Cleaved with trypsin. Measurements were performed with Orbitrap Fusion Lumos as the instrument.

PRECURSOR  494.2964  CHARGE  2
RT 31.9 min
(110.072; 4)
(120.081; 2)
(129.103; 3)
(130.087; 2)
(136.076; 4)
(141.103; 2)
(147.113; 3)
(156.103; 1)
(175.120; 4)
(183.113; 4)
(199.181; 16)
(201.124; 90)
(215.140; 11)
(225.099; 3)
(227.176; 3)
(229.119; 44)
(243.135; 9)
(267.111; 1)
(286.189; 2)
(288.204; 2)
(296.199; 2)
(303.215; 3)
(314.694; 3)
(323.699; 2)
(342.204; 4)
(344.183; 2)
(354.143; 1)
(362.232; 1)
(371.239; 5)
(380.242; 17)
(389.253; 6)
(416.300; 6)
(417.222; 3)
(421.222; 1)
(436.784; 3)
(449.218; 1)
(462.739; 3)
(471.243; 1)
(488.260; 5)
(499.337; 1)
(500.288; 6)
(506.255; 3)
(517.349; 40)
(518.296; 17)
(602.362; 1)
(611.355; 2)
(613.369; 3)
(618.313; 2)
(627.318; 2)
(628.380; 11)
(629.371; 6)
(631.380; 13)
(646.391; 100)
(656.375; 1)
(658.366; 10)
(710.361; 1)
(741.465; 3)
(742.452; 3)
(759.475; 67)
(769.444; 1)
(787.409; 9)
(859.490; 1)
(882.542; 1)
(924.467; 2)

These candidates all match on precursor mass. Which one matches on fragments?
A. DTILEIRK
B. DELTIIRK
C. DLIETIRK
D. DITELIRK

C. Matched ions (b and y): 4 for A, 4 for B, 12 for C and 7 for D.

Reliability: 99%
Peak identities: {"646.391": "y5", "201.124": "a2", "759.475": "y6", "229.119": "b2", "517.349": "y4", "380.242": "y6++", "199.181": "internal LI-CO", "215.140": "internal TI", "628.380": "y5-H2O", "243.135": "internal IE", "416.300": "y3", "500.288": "internal ETIR", "629.371": "y5-NH3", "371.239": "y6-H2O++", "342.204": "b3", "227.176": "internal LI", "742.452": "y6-NH3", "129.103": "y1-H2O", "303.215": "y2", "147.113": "y1", "436.784": "y7++", "741.465": "y6-H2O", "314.694": "y5-H2O++", "286.189": "y2-NH3", "323.699": "y5++", "130.087": "y1-NH3", "344.183": "internal IET", "499.337": "y4-H2O", "471.243": "b4"}